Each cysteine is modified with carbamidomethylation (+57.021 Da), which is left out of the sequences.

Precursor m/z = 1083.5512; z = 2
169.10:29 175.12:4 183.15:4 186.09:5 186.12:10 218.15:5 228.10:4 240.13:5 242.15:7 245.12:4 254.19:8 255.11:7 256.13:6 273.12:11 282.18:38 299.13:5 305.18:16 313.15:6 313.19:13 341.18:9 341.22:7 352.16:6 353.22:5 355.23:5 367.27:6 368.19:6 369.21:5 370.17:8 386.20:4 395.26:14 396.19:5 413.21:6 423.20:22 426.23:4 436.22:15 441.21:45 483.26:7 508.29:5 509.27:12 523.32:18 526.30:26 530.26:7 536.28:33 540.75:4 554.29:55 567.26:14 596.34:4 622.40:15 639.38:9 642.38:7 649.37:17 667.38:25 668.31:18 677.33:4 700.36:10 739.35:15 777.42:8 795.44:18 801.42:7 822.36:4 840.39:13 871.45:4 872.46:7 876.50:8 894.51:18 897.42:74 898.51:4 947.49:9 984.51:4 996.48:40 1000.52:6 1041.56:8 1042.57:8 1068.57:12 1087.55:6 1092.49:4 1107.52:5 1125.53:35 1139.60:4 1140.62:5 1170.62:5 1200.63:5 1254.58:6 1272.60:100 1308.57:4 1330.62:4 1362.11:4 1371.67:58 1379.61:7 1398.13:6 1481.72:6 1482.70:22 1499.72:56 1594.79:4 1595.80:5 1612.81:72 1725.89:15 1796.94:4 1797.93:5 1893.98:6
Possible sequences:
1. AGGSPAILQVFEVGTATMMSAK (0.99)
Molecular formula: C94H156N24O30S2
Monoisotopic mass: 2165.0861 Da
Bond coverage: 18 of 21
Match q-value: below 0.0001
Protein: sn-glycerol-3-phosphate-binding periplasmic protein UgpB (ugpB, Q0K995)
Measured neutral mass: 2165.088 Da
Interpreted peaks: int PA = 169.10; b3 = 186.09; y2 = 218.15; int LQ = 242.15; a4 = 245.12; b4-H2O = 255.11; int SPA = 256.13; b4 = 273.12; int PAI = 282.18; int GGSP = 299.13; y3 = 305.18; int GSPA = 313.15; int LQV = 341.22; b5-H2O = 352.16; int ILQ = 355.23; int SPAI = 369.21; b5 = 370.17; int PAIL = 395.26; a6 = 413.21; b6-H2O = 423.20; y4 = 436.22; b6 = 441.21; int PAILQ = 523.32; a7 = 526.30; b7-H2O = 536.28; b7 = 554.29; y5 = 567.26; a8 = 639.38; b8-H2O = 649.37; b8 = 667.38; y6 = 668.31; y13-H2O++ = 677.33; y7 = 739.35; b9-H2O = 777.42; b9 = 795.44; y8 = 840.39; b10-H2O = 876.50; b10 = 894.51; y9 = 897.42; y18++ = 947.49; y10 = 996.48; b11 = 1041.56; b11 M+1 = 1042.57; y11-H2O = 1107.52; y11 = 1125.53; b12 = 1170.62; y12-H2O = 1254.58; y12 = 1272.60; y13 = 1371.67; y14-H2O = 1481.72; y14-NH3 = 1482.70; y14 = 1499.72; y15-H2O = 1594.79; y15-H2O M+1 = 1595.80; y15 = 1612.81; y16 = 1725.89; y17 = 1796.94; y18 = 1893.98

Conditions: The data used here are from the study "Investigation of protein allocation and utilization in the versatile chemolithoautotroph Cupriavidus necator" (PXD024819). The sample analysed here came from Cupriavidus necator H16. The sample: strain: H16 (DSM 428); genome: GCA_000009285.2; material: whole cells; setting: chemostat steady state; medium: minimal medium, ammonium limitation (fructose carbon source); dilution rate: 0.20 per hour. Enzymatic digestion was performed using trypsin. MS2 spectra: HCD, acquired on Q Exactive HF.